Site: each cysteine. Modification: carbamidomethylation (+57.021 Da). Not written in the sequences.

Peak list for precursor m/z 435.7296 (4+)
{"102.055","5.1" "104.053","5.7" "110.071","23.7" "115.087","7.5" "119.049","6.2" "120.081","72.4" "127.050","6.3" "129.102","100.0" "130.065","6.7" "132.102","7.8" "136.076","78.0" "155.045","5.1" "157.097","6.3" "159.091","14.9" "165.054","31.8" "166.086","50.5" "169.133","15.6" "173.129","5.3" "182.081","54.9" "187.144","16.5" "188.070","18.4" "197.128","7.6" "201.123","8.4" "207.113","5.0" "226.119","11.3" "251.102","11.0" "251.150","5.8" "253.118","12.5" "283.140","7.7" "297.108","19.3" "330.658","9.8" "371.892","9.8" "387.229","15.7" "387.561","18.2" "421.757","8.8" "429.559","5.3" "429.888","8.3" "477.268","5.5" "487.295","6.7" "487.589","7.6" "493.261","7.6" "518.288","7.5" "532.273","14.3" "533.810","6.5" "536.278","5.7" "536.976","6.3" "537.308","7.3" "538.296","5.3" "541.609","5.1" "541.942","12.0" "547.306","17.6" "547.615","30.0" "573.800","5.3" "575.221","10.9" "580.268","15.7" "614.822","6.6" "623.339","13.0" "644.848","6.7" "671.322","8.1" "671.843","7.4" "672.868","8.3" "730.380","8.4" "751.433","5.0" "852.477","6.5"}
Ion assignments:
m/z 182.081: y1
m/z 297.108: y2
m/z 623.339: y5
m/z 751.433: y6
m/z 251.150: y6+++
m/z 852.477: y7
m/z 477.268: y8++
m/z 533.810: y9++
m/z 547.615: y14+++
m/z 157.097: b2
m/z 672.868: b12++
m/z 614.822: b11-NH3++
m/z 129.102: a2
m/z 136.076: imm(Y)
Rank 1: VGNKCDLTTKKVVDY
ID confidence: 99%
Modified residues: only the fixed ones; Molecular formula: C75H126N20O25S; Monoisotopic mass: 1738.8924 Da; Error: -1.8 ppm; Bond coverage: 10 of 14; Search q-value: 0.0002; Protein match: Ras-related protein Rab-1A (RAB1A, P62820); Protein positions: 122-136; Protein's organism: Homo sapiens; Observed mass: 1738.889 Da

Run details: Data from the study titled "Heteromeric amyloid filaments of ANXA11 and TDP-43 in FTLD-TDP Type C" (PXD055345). The biological material was derived from Homo sapiens. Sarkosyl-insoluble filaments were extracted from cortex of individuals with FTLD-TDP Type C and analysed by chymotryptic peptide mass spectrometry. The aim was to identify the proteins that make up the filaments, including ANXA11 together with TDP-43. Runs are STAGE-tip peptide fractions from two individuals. Experimental condition: material: prefrontal cortex, sarkosyl-insoluble filament extract; clinical group: FTLD-TDP type C; extract: sarkosyl-insoluble, chymotrypsin digest; fraction: 4. The sample was digested using chymotrypsin. The instrument was Q Exactive Plus, and the fragmentation method was HCD.